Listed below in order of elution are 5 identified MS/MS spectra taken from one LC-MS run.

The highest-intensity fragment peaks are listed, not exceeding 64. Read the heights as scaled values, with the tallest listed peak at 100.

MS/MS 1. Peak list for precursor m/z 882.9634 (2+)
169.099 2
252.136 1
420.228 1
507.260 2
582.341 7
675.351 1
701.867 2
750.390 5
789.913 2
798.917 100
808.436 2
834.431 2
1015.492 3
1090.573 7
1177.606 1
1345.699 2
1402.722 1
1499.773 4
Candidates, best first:
#1 PAPPGPASPGGAPEPPAAAR - 90%
Calculated monoisotopic mass: 1763.8955 Da
Observed mass: 1763.912 Da
Peak identities: 582.341: y6, 808.436: y8, 1090.573: y12, 1177.606: y13, 1345.699: y15, 1402.722: y16, 701.867: y16++, 1499.773: y17, 750.390: y17++, 798.917: y18++, 834.431: y19++, 169.099: b2, 420.228: b5, 675.351: b8, 789.913: y18-H2O++, 252.136: int(PPG), 507.260: int(PPGPAS)

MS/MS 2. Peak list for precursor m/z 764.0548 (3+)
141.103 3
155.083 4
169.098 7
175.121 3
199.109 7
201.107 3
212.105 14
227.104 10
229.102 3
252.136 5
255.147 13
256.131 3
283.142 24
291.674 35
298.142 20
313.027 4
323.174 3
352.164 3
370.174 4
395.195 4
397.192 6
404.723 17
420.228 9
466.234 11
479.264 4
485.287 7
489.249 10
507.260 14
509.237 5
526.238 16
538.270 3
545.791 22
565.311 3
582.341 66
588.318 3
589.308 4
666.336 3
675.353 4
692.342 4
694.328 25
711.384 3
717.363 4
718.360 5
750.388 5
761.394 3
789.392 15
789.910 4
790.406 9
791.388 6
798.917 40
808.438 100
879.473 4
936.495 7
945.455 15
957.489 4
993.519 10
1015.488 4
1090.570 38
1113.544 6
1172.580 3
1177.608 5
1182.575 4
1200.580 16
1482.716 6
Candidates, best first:
#1 PMPAEPAPPGPASPGGAPEPPAAAR - 99%
Calculated monoisotopic mass: 2289.1212 Da
Observed mass: 2289.143 Da
Peak identities: 175.121: y1, 485.287: y5, 582.341: y6, 291.674: y6++, 711.384: y7, 808.438: y8, 404.723: y8++, 879.473: y9, 936.495: y10, 993.519: y11, 1090.570: y12, 545.791: y12++, 1177.608: y13, 589.308: y13++, 750.388: y17++, 798.917: y18++, 229.102: b2, 397.192: b4, 526.238: b5, 694.328: b7, 791.388: b8, 945.455: b10, 1113.544: b12, 1200.580: b13, 1482.716: b17, 565.311: y6-NH3, 789.910: y18-H2O++, 790.406: y18-NH3++, 1182.575: b13-H2O, 201.107: a2, 666.336: a7, 1172.580: a13, 141.103: int(PA-CO), 155.083: int(PG), 169.098: int(PA), 199.109: int(EP-CO), 212.105: int(PGG), 227.104: int(EP), 252.136: int(PPG), 256.131: int(PAS), 283.142: int(PGGA), 298.142: int(PAE), 323.174: int(APPG), 395.195: int(PAEP), 420.228: int(PAPPG), 466.234: int(PAEPA), 507.260: int(PPGPAS), 509.237: int(PGGAPE)

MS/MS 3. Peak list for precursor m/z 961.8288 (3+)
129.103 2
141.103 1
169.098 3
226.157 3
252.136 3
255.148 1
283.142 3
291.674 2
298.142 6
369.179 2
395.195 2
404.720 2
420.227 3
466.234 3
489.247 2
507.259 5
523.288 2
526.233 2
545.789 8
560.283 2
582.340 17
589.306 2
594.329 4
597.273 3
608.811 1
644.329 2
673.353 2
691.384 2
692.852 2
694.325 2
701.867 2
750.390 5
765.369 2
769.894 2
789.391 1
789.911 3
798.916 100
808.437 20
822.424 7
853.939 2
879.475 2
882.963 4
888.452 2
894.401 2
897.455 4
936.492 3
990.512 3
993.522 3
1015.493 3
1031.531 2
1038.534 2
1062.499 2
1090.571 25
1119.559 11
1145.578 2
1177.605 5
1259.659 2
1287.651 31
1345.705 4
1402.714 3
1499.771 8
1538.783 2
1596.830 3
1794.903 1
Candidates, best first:
#1 PKPAEAPMPAEPAPPGPASPGGAPEPPAAAR - 99%
Calculated monoisotopic mass: 2882.4385 Da
Observed mass: 2882.465 Da
Peak identities: 582.340: y6, 291.674: y6++, 808.437: y8, 404.720: y8++, 879.475: y9, 936.492: y10, 993.522: y11, 1090.571: y12, 545.789: y12++, 1177.605: y13, 589.306: y13++, 1345.705: y15, 673.353: y15++, 1402.714: y16, 701.867: y16++, 1499.771: y17, 750.390: y17++, 1596.830: y18, 798.916: y18++, 882.963: y20++, 1031.531: y23++, 1145.578: y25++, 226.157: b2, 523.288: b5, 594.329: b6, 691.384: b7, 822.424: b8, 990.512: b10, 1119.559: b11, 560.283: b11++, 608.811: b12++, 1287.651: b13, 644.329: b13++, 692.852: b14++, 1538.783: b16, 769.894: b16++, 853.939: b18++, 897.455: b19++, 789.911: y18-H2O++, 888.452: b19-H2O++, 1259.659: a13, 141.103: int(PA-CO), 169.098: int(PA), 252.136: int(PPG), 283.142: int(PGGA), 298.142: int(PAE), 369.179: int(PAEA), 395.195: int(PAEP), 420.227: int(PAPPG), 466.234: int(PAEAP), 507.259: int(PPGPAS), 597.273: int(PAEAPM)

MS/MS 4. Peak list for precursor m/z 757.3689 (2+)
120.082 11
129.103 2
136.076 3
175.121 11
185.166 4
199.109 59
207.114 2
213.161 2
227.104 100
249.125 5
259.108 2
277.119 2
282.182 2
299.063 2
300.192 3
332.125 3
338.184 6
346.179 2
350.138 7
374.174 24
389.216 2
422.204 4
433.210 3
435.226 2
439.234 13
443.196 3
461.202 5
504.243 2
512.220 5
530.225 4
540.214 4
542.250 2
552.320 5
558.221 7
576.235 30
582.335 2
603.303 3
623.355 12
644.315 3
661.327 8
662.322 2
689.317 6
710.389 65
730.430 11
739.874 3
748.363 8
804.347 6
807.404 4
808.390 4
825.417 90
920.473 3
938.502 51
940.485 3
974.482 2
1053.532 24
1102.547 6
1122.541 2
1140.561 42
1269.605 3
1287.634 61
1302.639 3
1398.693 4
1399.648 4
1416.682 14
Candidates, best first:
#1 PEFSDLN(+0.98)SAITYR - 99%
Calculated monoisotopic mass: 1512.7096 Da
Observed mass: 1512.723 Da
Peak identities: 175.121: y1, 338.184: y2, 439.234: y3, 552.320: y4, 623.355: y5, 710.389: y6, 825.417: y7, 938.502: y8, 1053.532: y9, 1140.561: y10, 1287.634: y11, 644.315: y11++, 1416.682: y12, 227.104: b2, 374.174: b3, 461.202: b4, 576.235: b5, 689.317: b6, 804.347: b7, 422.204: y3-NH3, 807.404: y7-H2O, 808.390: y7-NH3, 1122.541: y10-H2O, 1399.648: y12-NH3, 443.196: b4-H2O, 558.221: b5-H2O, 199.109: a2, 346.179: a3, 433.210: a4, 661.327: a6, 748.363: precursor-H2O++, 249.125: int(EF-CO), 259.108: int(EF-H2O), 277.119: int(EF), 332.125: int(FSD-H2O), 350.138: int(FSD), 120.082: F immonium, 136.076: Y immonium

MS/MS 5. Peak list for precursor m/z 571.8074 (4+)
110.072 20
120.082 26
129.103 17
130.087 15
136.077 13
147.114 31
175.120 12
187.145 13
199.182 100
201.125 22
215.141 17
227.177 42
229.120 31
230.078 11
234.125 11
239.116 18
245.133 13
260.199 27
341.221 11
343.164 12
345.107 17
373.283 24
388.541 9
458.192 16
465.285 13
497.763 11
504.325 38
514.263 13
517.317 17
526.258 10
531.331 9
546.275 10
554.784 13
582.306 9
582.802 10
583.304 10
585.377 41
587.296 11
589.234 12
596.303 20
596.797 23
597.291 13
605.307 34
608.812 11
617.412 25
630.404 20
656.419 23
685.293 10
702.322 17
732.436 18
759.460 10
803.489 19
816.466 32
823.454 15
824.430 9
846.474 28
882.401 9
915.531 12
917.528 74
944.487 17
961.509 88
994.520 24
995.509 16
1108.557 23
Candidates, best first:
#1 (+42.01)-RHPKYNRDTLDNDIMLIK - 99%
Calculated monoisotopic mass: 2283.1794 Da
Observed mass: 2283.200 Da
Peak identities: 147.114: y1, 260.199: y2, 373.283: y3, 187.145: y3++, 504.325: y4, 617.412: y5, 732.436: y6, 846.474: y7, 961.509: y8, 129.103: y1-H2O, 130.087: y1-NH3, 944.487: y8-NH3, 597.291: b9-NH3++, 343.164: int(LDN), 345.107: int(DND), 458.192: int(LDND), 110.072: H immonium, 136.077: Y immonium

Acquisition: Sample source (organism): Homo sapiens. The fragments were produced by HCD.